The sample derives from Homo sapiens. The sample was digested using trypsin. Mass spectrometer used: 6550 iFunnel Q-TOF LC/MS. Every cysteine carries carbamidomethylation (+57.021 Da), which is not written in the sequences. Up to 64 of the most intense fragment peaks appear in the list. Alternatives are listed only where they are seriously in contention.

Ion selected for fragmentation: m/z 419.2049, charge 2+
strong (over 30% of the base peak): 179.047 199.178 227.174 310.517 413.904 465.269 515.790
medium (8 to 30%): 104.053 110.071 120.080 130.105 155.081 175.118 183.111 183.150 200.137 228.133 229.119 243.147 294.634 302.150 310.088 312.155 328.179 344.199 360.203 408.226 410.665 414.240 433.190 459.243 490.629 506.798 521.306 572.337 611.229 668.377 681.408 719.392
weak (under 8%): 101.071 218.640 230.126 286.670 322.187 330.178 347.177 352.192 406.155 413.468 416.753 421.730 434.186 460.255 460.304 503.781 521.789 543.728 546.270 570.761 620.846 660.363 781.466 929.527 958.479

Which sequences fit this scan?
IIPGFMC, strong

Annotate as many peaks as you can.
104.053 is imm M; 120.080 is imm F; 179.047 is y1+; 199.178 is a2+; 227.174 is b2+; 302.150 is internal PGF; 310.088 is y2+; 433.190 is internal PGFM; 611.229 is y5+